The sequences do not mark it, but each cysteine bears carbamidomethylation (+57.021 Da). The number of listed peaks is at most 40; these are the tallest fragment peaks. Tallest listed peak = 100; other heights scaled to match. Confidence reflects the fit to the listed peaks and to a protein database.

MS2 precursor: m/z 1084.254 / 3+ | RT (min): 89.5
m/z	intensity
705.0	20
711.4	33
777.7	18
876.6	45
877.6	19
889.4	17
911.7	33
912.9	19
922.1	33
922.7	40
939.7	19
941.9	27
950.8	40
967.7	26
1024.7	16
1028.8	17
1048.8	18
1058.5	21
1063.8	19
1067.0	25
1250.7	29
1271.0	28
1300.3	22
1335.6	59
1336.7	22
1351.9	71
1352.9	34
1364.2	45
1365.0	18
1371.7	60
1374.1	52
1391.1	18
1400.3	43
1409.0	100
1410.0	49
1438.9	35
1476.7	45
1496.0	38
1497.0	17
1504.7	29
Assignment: not identified
Precursor neutral mass: 3249.740 Da

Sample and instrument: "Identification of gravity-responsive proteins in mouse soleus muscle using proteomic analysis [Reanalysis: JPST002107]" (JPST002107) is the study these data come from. Species sampled: Mus musculus. Sample details: strain: C57BL/6J; material: soleus muscle; treatment: hypergravity. Proteins were subjected to digestion with trypsin. Instrument | LTQ Orbitrap Elite. Fragment tolerance: 0.5 m/z.